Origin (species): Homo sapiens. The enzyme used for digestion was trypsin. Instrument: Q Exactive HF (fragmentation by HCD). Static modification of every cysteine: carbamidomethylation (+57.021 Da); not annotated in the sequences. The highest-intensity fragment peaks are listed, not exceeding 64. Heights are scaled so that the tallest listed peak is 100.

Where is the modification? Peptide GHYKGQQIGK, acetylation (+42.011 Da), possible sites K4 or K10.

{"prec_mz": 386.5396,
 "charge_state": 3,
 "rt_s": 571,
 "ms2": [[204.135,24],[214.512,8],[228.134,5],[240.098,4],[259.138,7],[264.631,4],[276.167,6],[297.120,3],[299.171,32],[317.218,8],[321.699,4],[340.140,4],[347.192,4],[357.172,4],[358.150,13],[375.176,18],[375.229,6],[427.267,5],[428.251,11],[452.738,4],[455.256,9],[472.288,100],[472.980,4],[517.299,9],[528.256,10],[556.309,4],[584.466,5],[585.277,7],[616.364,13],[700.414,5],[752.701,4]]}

The modification is placed on K4, which gives GHYK[+42.0106]GQQIGK. The ions y2 at 204.135, y3 at 317.218 and b4 at 528.256 fit K4 and not K10.

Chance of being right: 0.99
Annotated peaks:
y2: 204.135
y3: 317.218
b3: 358.150
b4: 528.256
b4 2+: 264.631
b5: 585.277
b6 2+: 357.172
y4-H2O: 427.267
y4-NH3: 428.251
y5-NH3: 556.309
b3-H2O: 340.140
int. QIG: 299.171